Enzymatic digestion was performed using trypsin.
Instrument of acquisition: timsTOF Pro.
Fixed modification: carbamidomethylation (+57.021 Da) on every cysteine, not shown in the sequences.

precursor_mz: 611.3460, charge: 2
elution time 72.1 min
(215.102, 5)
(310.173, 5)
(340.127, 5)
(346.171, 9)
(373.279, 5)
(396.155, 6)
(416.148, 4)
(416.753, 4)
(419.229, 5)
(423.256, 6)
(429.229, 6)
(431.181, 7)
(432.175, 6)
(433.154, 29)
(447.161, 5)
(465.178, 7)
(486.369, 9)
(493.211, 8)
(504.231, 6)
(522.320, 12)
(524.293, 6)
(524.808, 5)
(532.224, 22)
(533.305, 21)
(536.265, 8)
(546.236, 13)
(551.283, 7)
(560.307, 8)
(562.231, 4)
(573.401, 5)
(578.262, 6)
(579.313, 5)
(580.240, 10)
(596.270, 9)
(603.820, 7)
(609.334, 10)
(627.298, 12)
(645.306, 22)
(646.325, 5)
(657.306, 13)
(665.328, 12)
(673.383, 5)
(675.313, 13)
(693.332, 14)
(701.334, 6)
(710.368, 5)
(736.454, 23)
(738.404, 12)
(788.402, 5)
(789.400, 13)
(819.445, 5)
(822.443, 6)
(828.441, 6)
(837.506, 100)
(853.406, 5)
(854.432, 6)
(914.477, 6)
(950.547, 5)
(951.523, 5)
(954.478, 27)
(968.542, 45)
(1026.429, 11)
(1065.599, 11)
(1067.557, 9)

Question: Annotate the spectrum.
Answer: y3 +LLK = 373.279, y4 +L = 486.369, y5 +S = 573.401, y6 +Y = 736.454, y7 +T = 837.506, y8 +M = 968.542, y9 +P = 1065.599, y9²⁺ = 533.305, y8-H2O = 950.547, y8-NH3 = 951.523, y9-H2O²⁺ = 524.293, MTY internal = 396.155, PMTY internal = 493.211, PMTYS internal = 580.240

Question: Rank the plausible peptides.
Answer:
1. GVPMTYSLLLK - secure

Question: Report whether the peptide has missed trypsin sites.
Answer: No, none.